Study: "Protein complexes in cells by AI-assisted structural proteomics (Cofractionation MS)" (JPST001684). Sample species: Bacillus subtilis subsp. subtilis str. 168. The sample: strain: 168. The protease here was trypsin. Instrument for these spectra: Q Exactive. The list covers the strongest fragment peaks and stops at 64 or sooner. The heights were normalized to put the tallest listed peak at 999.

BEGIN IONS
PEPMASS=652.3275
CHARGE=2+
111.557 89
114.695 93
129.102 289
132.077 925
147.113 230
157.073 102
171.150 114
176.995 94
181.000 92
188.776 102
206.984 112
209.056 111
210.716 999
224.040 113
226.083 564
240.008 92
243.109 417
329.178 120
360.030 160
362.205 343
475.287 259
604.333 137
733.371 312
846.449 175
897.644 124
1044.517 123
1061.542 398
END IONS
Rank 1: NQNTIEEINTK
Estimated probability: 0.99
Competing matches: none found
Calculated mass: 1302.6416 Da; Precursor error: -0.9 ppm; Share of listed intensity explained: 49%; Bonds covered: 7 of 10; Protein match: Lipoate-protein ligase LplJ (lplJ, O07608); Protein positions: 47-57; Species: Bacillus subtilis; Observed mass: 1302.640 Da
Ions assigned:
129.10  y1-H2O
147.11  y1
226.08  b2-NH3
243.11  b2
362.21  y3
475.29  y4
604.33  y5
733.37  y6
846.45  y7
1044.52  y9-NH3
1061.54  y9